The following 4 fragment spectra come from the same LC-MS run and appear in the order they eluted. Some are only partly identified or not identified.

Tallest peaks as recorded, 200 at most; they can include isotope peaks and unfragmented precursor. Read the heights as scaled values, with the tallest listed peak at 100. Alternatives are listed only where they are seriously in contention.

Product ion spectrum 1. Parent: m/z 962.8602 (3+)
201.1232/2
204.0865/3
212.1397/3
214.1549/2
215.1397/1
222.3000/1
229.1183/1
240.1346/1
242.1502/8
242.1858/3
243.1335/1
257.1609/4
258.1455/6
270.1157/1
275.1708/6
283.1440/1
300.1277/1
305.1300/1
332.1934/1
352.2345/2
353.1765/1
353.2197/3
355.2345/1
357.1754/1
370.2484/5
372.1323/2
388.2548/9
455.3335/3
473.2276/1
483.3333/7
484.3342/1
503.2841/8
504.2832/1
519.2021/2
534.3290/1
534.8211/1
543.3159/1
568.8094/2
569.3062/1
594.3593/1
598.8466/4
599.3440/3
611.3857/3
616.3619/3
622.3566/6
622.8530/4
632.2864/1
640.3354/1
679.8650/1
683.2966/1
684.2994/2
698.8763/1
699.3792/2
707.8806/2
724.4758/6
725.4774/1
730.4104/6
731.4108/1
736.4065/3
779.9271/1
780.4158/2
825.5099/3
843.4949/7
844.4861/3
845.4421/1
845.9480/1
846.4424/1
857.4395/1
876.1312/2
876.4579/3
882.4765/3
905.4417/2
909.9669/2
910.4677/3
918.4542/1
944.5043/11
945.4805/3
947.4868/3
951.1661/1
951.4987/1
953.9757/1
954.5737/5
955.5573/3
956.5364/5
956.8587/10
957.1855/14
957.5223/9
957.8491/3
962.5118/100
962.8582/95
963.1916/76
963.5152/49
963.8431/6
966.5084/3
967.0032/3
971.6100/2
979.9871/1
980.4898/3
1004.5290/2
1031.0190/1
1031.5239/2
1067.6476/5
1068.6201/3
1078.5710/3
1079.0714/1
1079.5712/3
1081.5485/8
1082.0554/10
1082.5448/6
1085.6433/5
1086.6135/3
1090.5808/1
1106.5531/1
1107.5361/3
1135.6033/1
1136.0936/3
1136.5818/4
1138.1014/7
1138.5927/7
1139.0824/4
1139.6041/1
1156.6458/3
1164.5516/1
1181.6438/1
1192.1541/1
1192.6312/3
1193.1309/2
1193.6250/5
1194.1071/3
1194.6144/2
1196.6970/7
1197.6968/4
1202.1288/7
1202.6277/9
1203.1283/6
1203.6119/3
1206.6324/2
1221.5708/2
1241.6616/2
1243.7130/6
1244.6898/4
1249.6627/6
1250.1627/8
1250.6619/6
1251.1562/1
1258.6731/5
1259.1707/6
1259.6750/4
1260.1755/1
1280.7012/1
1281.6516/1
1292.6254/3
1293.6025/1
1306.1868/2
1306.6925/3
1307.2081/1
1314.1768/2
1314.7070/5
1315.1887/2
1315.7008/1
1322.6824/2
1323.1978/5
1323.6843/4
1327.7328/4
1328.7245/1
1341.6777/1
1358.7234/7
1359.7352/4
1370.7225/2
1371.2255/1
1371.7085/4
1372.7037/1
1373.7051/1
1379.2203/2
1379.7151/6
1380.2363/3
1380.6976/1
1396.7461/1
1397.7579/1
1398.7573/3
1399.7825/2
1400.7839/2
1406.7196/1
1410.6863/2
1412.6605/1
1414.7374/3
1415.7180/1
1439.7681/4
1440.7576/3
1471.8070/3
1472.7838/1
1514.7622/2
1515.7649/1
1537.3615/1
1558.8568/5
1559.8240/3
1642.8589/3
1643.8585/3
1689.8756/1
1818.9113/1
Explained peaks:
275.1708: y2 +QK
388.2548: y3 +L
503.2841: y4 +D
616.3619: y5 +I
730.4104: y6 +N
843.4949: y7 +L
1085.6433: y9 +NK
543.3159: y9²⁺
1156.6458: y10 +A
1243.7130: y11 +S
622.3566: y11²⁺
1358.7234: y12 +D
679.8650: y12²⁺
1471.8070: y13 +L
736.4065: y13²⁺
1558.8568: y14 +S
779.9271: y14²⁺
1689.8756: y15 +M
845.4421: y15²⁺
1818.9113: y16 +E
909.9669: y16²⁺
966.5084: y17²⁺ +L
1031.0190: y18²⁺ +E
1081.5485: y19²⁺ +T
1138.1014: y20²⁺ +I
1202.1288: y21²⁺ +Q
1258.6731: y22²⁺ +I
1322.6824: y23²⁺ +Q
1379.2203: y24²⁺ +L
242.1858: b2 +KL
370.2484: b3 +Q
483.3333: b4 +I
611.3857: b5 +Q
724.4758: b6 +I
825.5099: b7 +T
954.5737: b8 +E
1067.6476: b9 +L
534.3290: b9²⁺
1196.6970: b10 +E
598.8466: b10²⁺
1327.7328: b11 +M
1414.7374: b12 +S
707.8806: b12²⁺
1642.8589: b14 +LD
1078.5710: b19²⁺
1135.6033: b20²⁺ +N
1192.1541: b21²⁺ +I
1249.6627: b22²⁺ +D
1306.1868: b23²⁺ +L
257.1609: y2-H2O
258.1455: y2-NH3
1068.6201: y9-NH3
1341.6777: y12-NH3
1193.6250: y21-NH3²⁺
1314.1768: y23-NH3²⁺
1370.7225: y24-NH3²⁺
352.2345: b3-H2O
353.2197: b3-NH3
594.3593: b5-NH3
1396.7461: b12-H2O
1397.7579: b12-NH3
698.8763: b12-H2O²⁺
699.3792: b12-NH3²⁺
455.3335: a4
956.5364: precursor-H2O³⁺
956.8587: precursor-NH3³⁺
201.1232: SL internal
214.1549: LQ-CO internal
215.1397: IT internal
229.1183: LD internal
242.1502: LQ internal
243.1335: EL internal
355.2345: LQI internal
357.1754: DLQ internal
484.3342: b4 isotope
504.2832: y4 isotope
599.3440: b10²⁺ isotope
622.8530: y11²⁺ isotope
725.4774: b6 isotope
731.4108: y6 isotope
845.9480: y15²⁺ isotope
846.4424: y15²⁺ 2nd isotope
910.4677: y16²⁺ isotope
957.1855: precursor-NH3³⁺ isotope
957.5223: precursor-NH3³⁺ 2nd isotope
957.8491: precursor-NH3³⁺ 3rd isotope
967.0032: y17²⁺ isotope
1031.5239: y18²⁺ isotope
1079.0714: b19²⁺ isotope
1079.5712: b19²⁺ 2nd isotope
1082.0554: y19²⁺ isotope
1197.6968: b10 isotope
1202.6277: y21²⁺ isotope
1203.1283: y21²⁺ 2nd isotope
1250.1627: b22²⁺ isotope
1250.6619: b22²⁺ 2nd isotope
1251.1562: b22²⁺ 3rd isotope
1259.1707: y22²⁺ isotope
1259.6750: y22²⁺ 2nd isotope
1260.1755: y22²⁺ 3rd isotope
1306.6925: b23²⁺ isotope
1359.7352: y12 isotope
1371.2255: y24-NH3²⁺ isotope
1379.7151: y24²⁺ isotope
1398.7573: b12-NH3 isotope
1643.8585: b14 isotope
ID: KLQIQITELEMSLDSANKLNIDLQK picked at isotope +1 (almost certain)
Modified residues: none
Calculated monoisotopic mass: 2884.5580 Da
Matched intensity: 43%
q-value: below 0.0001
Protein: Paramyosin (PSYICH_LOCUS13448, A0A9P0GES1)
Organism: Psylliodes chrysocephalus
Precursor neutral mass: 2885.559 Da (M+1 peak)

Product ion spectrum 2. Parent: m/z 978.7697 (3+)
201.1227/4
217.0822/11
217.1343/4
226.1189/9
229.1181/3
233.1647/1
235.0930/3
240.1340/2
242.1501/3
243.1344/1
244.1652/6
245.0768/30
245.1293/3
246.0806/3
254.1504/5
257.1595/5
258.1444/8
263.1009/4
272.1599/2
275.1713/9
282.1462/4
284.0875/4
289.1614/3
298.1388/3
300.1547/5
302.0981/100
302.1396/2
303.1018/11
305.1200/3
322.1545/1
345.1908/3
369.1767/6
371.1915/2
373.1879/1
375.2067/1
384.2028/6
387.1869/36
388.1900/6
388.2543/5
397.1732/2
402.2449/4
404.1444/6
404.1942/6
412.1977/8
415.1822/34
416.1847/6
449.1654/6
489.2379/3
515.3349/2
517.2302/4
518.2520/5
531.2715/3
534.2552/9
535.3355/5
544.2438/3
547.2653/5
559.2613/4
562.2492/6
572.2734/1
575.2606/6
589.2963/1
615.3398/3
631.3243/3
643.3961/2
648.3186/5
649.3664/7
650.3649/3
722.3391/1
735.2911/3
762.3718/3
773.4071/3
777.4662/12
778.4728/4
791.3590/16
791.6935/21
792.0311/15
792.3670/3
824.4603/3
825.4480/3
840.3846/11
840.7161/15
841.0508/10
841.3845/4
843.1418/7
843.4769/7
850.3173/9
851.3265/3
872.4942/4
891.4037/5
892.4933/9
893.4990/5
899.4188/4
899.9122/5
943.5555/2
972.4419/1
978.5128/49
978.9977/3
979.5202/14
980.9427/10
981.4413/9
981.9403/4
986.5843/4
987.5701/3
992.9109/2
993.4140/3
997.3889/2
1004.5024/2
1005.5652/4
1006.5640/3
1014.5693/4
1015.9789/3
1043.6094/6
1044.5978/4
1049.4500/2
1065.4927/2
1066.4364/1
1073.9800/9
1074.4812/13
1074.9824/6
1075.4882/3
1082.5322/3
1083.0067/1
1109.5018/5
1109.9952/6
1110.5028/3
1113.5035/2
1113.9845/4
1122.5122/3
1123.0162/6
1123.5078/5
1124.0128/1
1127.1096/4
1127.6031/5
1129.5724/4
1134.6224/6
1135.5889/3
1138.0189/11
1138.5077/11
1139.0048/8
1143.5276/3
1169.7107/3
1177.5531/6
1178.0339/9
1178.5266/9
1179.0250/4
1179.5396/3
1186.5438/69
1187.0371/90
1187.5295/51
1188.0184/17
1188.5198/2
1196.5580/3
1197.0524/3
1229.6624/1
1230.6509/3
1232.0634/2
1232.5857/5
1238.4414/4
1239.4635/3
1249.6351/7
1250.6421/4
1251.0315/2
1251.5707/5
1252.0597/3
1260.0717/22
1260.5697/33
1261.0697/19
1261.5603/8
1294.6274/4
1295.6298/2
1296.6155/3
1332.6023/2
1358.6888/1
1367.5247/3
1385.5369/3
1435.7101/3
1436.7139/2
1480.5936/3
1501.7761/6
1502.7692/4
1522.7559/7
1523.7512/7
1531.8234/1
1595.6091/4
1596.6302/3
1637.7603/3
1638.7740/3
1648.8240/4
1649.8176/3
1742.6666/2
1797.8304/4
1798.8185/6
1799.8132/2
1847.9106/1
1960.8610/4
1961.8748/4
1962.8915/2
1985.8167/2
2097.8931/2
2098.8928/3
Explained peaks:
275.1713: y2 +QK
388.2543: y3 +I
649.3664: y5 +NF
777.4662: y6 +K
892.4933: y7 +D
1005.5652: y8 +I
1134.6224: y9 +E
1249.6351: y10 +D
1435.7101: y11 +W
1522.7559: y12 +S
1637.7603: y13 +D
1797.8304: y14 +C(+57.02)
899.4188: y14²⁺
1960.8610: y15 +Y
980.9427: y15²⁺
1073.9800: y16²⁺ +W
1109.5018: y17²⁺ +A
1138.0189: y18²⁺ +G
1186.5438: y19²⁺ +P
1260.0717: y20²⁺ +F
245.0768: b2 +DE
302.0981: b3 +G
415.1822: b4 +I
562.2492: b5 +F
257.1595: y2-H2O
258.1444: y2-NH3
987.5701: y8-H2O
1177.5531: y19-H2O²⁺
1178.0339: y19-NH3²⁺
1251.5707: y20-NH3²⁺
284.0875: b3-H2O
397.1732: b4-H2O
544.2438: b5-H2O
1480.5936: b13-H2O
217.0822: a2
387.1869: a4
534.2552: a5
972.4419: precursor-H2O³⁺
201.1227: ID-CO internal
217.1343: FP-CO internal
226.1189: PGA internal
229.1181: ID internal
242.1501: IQ internal
243.1344: EI internal
245.1293: FP internal
282.1462: EGI-H2O internal
300.1547: EGI internal
373.1879: FPGA internal
412.1977: PGAW internal
575.2606: PGAWY internal
735.2911: PGAWYC(+57.02) internal
246.0806: b2 isotope
303.1018: b3 isotope
388.1900: a4 isotope
416.1847: b4 isotope
650.3649: y5 isotope
778.4728: y6 isotope
893.4990: y7 isotope
981.4413: y15²⁺ isotope
981.9403: y15²⁺ 2nd isotope
1006.5640: y8 isotope
1074.4812: y16²⁺ isotope
1074.9824: y16²⁺ 2nd isotope
1075.4882: y16²⁺ 3rd isotope
1109.9952: y17²⁺ isotope
1110.5028: y17²⁺ 2nd isotope
1178.5266: y19-NH3²⁺ isotope
1179.0250: y19-NH3²⁺ 2nd isotope
1187.0371: y19²⁺ isotope
1187.5295: y19²⁺ 2nd isotope
1250.6421: y10 isotope
1260.5697: y20²⁺ isotope
1261.0697: y20²⁺ 2nd isotope
1261.5603: y20²⁺ 3rd isotope
1436.7139: y11 isotope
1523.7512: y12 isotope
1638.7740: y13 isotope
1798.8185: y14 isotope
1799.8132: y14 2nd isotope
1961.8748: y15 isotope
1962.8915: y15 2nd isotope
ID: DEGIFPGAWYC(+57.02)DSWDEIDKNFIQK picked at isotope +1 (highly likely)
Modified residues: carbamidomethylation on C11
Calculated monoisotopic mass: 2932.3014 Da
Matched intensity: 61%
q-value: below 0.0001
Protein: Carboxylic ester hydrolase (PSYICH_LOCUS1769, A0A9P0CE28)
Organism: Psylliodes chrysocephalus
Precursor neutral mass: 2933.287 Da (M+1 peak)

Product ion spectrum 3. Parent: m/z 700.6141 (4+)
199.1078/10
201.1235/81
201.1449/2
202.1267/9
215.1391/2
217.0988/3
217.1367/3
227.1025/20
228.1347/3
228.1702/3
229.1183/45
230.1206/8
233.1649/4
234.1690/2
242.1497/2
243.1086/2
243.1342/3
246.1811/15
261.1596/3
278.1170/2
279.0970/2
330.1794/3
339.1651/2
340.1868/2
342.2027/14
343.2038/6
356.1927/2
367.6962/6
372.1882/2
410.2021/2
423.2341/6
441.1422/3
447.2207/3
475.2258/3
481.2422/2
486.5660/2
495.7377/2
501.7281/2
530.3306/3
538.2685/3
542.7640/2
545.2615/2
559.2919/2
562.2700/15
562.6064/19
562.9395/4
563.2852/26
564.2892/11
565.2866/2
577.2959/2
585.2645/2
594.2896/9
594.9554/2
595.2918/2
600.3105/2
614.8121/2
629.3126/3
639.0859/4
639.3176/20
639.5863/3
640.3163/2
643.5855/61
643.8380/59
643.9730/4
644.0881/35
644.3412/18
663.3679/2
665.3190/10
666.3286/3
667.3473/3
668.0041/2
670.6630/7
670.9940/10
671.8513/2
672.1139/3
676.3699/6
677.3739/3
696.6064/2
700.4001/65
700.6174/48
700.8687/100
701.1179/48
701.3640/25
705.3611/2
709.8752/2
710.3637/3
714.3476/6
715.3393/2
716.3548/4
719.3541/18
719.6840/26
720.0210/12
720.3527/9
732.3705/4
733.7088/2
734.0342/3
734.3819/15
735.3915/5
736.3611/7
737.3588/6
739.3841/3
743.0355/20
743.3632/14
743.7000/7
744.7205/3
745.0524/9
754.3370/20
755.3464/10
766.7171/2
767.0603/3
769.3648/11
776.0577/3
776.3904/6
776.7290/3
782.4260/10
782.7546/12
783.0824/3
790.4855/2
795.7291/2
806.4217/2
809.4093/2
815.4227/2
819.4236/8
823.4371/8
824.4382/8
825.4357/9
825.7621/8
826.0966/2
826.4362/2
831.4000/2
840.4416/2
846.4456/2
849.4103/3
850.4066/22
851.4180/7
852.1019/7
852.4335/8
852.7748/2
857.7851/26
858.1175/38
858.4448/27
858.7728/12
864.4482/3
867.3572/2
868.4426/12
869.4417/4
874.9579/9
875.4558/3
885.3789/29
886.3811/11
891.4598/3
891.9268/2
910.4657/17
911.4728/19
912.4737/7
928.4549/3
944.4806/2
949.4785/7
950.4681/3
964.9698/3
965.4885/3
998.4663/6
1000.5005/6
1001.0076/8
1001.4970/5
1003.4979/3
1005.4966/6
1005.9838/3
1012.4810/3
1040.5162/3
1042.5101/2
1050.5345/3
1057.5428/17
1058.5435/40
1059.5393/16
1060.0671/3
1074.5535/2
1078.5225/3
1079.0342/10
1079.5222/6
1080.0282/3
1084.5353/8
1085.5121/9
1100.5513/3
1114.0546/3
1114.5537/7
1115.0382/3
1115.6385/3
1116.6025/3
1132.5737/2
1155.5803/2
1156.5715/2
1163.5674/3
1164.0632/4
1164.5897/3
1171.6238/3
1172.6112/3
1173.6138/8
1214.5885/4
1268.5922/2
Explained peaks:
246.1811: y2 +VK
530.3306: y5 +NAV
790.4855: y7 +FI
1040.5162: y9 +PD(+37.95)
577.2959: y10²⁺ +L
874.9579: y15²⁺
910.4657: y16²⁺ +A
1116.6025: y20²⁺
744.7205: y20³⁺
782.4260: y21³⁺ +I
825.4357: y22³⁺ +E
857.7851: y23³⁺ +P
643.5855: y23⁴⁺
229.1183: b2 +DI
1005.4966: b18²⁺
1079.0342: b19²⁺ +F
228.1702: y2-H2O
1050.5345: y19-H2O²⁺
1164.5897: y21-NH3²⁺
665.3190: b6-NH3
736.3611: b7-NH3
849.4103: b8-H2O
850.4066: b8-NH3
815.4227: b15-NH3²⁺
201.1235: a2
700.6174: precursor⁴⁺
340.1868: IPE internal
639.3176: PEINAN internal
202.1267: a2 isotope
230.1206: b2 isotope
640.3163: PEINAN internal isotope
643.8380: y23⁴⁺ isotope
644.0881: y23⁴⁺ 2nd isotope
644.3412: y23⁴⁺ 3rd isotope
666.3286: b6-NH3 isotope
700.8687: precursor⁴⁺ isotope
701.1179: precursor⁴⁺ 2nd isotope
701.3640: precursor⁴⁺ 3rd isotope
737.3588: b7-NH3 isotope
782.7546: y21³⁺ isotope
783.0824: y21³⁺ 2nd isotope
858.1175: y23³⁺ isotope
858.4448: y23³⁺ 2nd isotope
858.7728: y23³⁺ 3rd isotope
875.4558: y15²⁺ isotope
ID: DIPEINANLAPIRNDLPDFINAVVK and a calcium ion in place of two protons (+37.947 Da), position not fixed by the fragments (about even)
Precursor neutral mass: 2798.427 Da

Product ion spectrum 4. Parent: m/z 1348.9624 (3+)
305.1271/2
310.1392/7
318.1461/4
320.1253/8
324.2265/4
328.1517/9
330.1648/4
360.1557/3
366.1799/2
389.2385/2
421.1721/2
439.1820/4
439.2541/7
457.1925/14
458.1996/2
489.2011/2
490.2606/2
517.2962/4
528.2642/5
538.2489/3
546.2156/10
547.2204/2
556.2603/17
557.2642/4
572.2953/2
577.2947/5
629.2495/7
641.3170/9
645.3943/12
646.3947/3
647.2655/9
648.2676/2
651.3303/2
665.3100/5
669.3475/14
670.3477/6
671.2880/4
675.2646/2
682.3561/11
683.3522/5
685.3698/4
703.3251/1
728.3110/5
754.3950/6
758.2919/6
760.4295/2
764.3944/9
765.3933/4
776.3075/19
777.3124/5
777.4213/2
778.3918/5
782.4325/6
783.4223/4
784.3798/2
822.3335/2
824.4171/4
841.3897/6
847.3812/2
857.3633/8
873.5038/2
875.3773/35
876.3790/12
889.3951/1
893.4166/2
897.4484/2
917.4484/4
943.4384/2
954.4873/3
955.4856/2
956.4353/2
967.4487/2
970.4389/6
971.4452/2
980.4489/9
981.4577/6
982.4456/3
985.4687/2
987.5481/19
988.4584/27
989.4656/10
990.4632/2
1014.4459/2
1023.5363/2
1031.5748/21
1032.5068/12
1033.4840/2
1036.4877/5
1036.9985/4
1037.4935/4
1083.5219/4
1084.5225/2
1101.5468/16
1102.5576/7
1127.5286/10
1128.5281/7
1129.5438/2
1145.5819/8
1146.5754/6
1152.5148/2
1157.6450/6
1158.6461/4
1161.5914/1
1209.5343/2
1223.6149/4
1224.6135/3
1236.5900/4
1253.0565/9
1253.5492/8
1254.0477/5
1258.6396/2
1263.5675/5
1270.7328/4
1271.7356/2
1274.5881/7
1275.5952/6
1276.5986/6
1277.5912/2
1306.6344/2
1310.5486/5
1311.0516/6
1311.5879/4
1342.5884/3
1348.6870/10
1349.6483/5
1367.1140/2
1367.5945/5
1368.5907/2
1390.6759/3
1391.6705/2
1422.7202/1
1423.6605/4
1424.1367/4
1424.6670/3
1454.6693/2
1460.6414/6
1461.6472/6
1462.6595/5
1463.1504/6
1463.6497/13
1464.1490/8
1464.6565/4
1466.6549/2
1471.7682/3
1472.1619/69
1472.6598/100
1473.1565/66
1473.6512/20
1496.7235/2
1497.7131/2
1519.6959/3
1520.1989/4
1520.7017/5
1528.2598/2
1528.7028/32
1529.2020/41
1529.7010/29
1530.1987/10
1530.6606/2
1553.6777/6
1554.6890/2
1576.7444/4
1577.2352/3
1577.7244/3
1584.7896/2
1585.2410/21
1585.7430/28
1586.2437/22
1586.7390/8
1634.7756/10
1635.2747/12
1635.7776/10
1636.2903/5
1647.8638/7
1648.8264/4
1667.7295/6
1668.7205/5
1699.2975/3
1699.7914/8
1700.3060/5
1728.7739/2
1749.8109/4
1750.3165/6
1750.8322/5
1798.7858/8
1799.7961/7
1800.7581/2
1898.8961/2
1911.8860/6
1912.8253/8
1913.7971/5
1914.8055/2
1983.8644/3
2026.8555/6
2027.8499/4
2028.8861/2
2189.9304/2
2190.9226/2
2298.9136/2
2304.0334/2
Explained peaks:
389.2385: y3 +EIK
517.2962: y4 +Q
645.3943: y5 +K
760.4295: y6 +D
873.5038: y7 +L
1031.5748: y9 +GT
1306.6344: y11 +C(+57.02)D
1466.6549: y12 +C(+57.02)
1553.6777: y13 +S
1667.7295: y14 +N
1798.7858: y15 +M
1911.8860: y16 +I
956.4353: y16²⁺
2026.8555: y17 +D
2189.9304: y18 +Y
1209.5343: y20²⁺ +DL
1253.0565: y21²⁺ +S
1310.5486: y22²⁺ +D
1367.1140: y23²⁺ +L
1423.6605: y24²⁺ +L
1472.1619: y25²⁺ +P
1528.7028: y26²⁺ +L
1585.2410: y27²⁺ +I
1634.7756: y28²⁺ +V
1699.2975: y29²⁺ +E
1749.8109: y30²⁺ +T
320.1253: b3 +FGD
546.2156: b5 +PE
647.2655: b6 +T
776.3075: b7 +E
875.3773: b8 +V
988.4584: b9 +I
1101.5468: b10 +L
1463.6497: y25-NH3²⁺
1519.6959: y26-H2O²⁺
1576.7444: y27-NH3²⁺
629.2495: b6-H2O
758.2919: b7-H2O
857.3633: b8-H2O
970.4389: b9-H2O
1083.5219: b10-H2O
847.3812: a8
310.1392: PET-H2O internal
324.2265: ILP internal
328.1517: PET internal
330.1648: TEV internal
360.1557: DIM internal
439.2541: PLLD internal
457.1925: PETE internal
556.2603: PETEV internal
669.3475: PETEVI internal
458.1996: PETE internal isotope
547.2204: b5 isotope
557.2642: PETEV internal isotope
646.3947: y5 isotope
648.2676: b6 isotope
670.3477: PETEVI internal isotope
777.3124: b7 isotope
876.3790: b8 isotope
971.4452: b9-H2O isotope
989.4656: b9 isotope
990.4632: b9 2nd isotope
1084.5225: b10-H2O isotope
1102.5576: b10 isotope
1253.5492: y21²⁺ isotope
1254.0477: y21²⁺ 2nd isotope
1311.0516: y22²⁺ isotope
1464.1490: y25-NH3²⁺ isotope
1464.6565: y25-NH3²⁺ 2nd isotope
1472.6598: y25²⁺ isotope
1473.1565: y25²⁺ 2nd isotope
1473.6512: y25²⁺ 3rd isotope
1520.1989: y26-H2O²⁺ isotope
1520.7017: y26-H2O²⁺ 2nd isotope
1529.2020: y26²⁺ isotope
1529.7010: y26²⁺ 2nd isotope
1530.1987: y26²⁺ 3rd isotope
1554.6890: y13 isotope
1577.2352: y27-NH3²⁺ isotope
1577.7244: y27-NH3²⁺ 2nd isotope
1585.7430: y27²⁺ isotope
1586.2437: y27²⁺ 2nd isotope
1586.7390: y27²⁺ 3rd isotope
1635.2747: y28²⁺ isotope
1635.7776: y28²⁺ 2nd isotope
1636.2903: y28²⁺ 3rd isotope
1668.7205: y14 isotope
1699.7914: y29²⁺ isotope
1700.3060: y29²⁺ 2nd isotope
1750.3165: y30²⁺ isotope
1750.8322: y30²⁺ 2nd isotope
1799.7961: y15 isotope
2027.8499: y17 isotope
2190.9226: y18 isotope
ID: FGDPETEVILPLLDSDLYDIMNSC(+57.02)C(+57.02)DGTLDKQEIK picked at isotope +1 (almost certain)
Modified residues: carbamidomethylation on C24 and carbamidomethylation on C25
Calculated monoisotopic mass: 4042.8738 Da
Matched intensity: 70%
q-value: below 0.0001
Protein: Trifunctional purine biosynthetic protein adenosine-3 (PSYICH_LOCUS6474, A0A9P0CQ12)
Organism: Psylliodes chrysocephalus
Precursor neutral mass: 4043.865 Da (M+1 peak)

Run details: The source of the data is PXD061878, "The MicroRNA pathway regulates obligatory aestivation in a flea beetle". Source species: Psylliodes chrysocephalus. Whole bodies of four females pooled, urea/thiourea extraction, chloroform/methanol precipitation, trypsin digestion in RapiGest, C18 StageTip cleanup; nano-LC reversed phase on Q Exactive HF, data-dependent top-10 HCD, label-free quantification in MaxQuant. The sample: material: whole body, adult females (pool of 4). Cleavage enzyme: trypsin. The experiment used HCD for fragmentation.